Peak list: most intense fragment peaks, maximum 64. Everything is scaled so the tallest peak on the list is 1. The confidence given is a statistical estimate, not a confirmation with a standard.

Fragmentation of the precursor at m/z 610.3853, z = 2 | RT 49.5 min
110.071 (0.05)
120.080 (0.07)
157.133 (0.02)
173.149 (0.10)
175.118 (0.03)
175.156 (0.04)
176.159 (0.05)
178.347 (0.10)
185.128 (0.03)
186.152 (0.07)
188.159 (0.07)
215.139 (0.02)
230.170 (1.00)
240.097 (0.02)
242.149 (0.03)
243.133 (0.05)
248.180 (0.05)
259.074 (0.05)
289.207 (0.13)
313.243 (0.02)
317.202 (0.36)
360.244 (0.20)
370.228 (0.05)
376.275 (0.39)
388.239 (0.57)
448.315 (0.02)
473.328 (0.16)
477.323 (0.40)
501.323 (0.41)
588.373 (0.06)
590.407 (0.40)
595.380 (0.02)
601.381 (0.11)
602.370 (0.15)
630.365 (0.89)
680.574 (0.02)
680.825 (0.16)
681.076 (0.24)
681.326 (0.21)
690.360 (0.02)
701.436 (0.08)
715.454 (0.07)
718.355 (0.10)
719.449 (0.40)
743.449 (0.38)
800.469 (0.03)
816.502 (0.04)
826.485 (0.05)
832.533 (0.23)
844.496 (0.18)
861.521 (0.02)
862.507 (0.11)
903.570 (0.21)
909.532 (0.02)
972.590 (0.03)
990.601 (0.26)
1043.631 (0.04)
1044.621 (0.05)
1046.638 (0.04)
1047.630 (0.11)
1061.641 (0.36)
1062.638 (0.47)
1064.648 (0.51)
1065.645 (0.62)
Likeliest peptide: (tmt)-SAIELTK(tmt)
Estimated confidence: 99%
Not ruled out: none close
Molecular formula: C49[13C]8H100N10[15N]2O16
Monoisotopic mass: 1218.7589 Da
Backbone bonds with an ion: 6 of 6
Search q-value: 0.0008
Neutral mass: 1218.756 Da
Peak annotations:
110.071 (0.05) (unknown)
120.080 (0.07) (unknown)
157.133 (0.02) (internal AI-CO)
173.149 (0.10) (unknown)
175.118 (0.03) (unknown)
175.156 (0.04) (unknown)
176.159 (0.05) (unknown)
178.347 (0.10) (unknown)
185.128 (0.03) (internal AI)
186.152 (0.07) (unknown)
188.159 (0.07) (unknown)
215.139 (0.02) (internal LT)
230.170 (1.00) (whole tag)
240.097 (0.02) (unknown)
242.149 (0.03) (unknown)
243.133 (0.05) (internal IE)
248.180 (0.05) (unknown)
259.074 (0.05) (unknown)
289.207 (0.13) (a1)
313.243 (0.02) (unknown)
317.202 (0.36) (b1)
360.244 (0.20) (a2)
370.228 (0.05) (b2-H2O)
376.275 (0.39) (y1)
388.239 (0.57) (b2)
448.315 (0.02) (unknown)
473.328 (0.16) (a3)
477.323 (0.40) (y2)
501.323 (0.41) (b3)
588.373 (0.06) (unknown)
590.407 (0.40) (y3)
595.380 (0.02) (unknown)
601.381 (0.11) (precursor-H2O++)
602.370 (0.15) (a4)
630.365 (0.89) (b4)
680.574 (0.02) (unknown)
680.825 (0.16) (unknown)
681.076 (0.24) (unknown)
681.326 (0.21) (unknown)
690.360 (0.02) (unknown)
701.436 (0.08) (y4-H2O)
715.454 (0.07) (a5)
718.355 (0.10) (unknown)
719.449 (0.40) (y4)
743.449 (0.38) (b5)
800.469 (0.03) (unknown)
816.502 (0.04) (a6)
826.485 (0.05) (b6-H2O)
832.533 (0.23) (y5)
844.496 (0.18) (b6)
861.521 (0.02) (unknown)
862.507 (0.11) (unknown)
903.570 (0.21) (y6)
909.532 (0.02) (unknown)
972.590 (0.03) (unknown)
990.601 (0.26) (unknown)
1043.631 (0.04) (unknown)
1044.621 (0.05) (unknown)
1046.638 (0.04) (unknown)
1047.630 (0.11) (unknown)
1061.641 (0.36) (unknown)
1062.638 (0.47) (unknown)
1064.648 (0.51) (unknown)
1065.645 (0.62) (unknown)

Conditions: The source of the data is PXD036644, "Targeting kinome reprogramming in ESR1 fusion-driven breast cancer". Species listed for the study: Homo sapiens and Mus musculus. Sample conditions: material: patient-derived xenograft tumor; clinical group: ER-positive breast cancer; fraction: 05. Enzyme used for proteolysis: trypsin. Spectra from LTQ Orbitrap, fragmentation method HCD.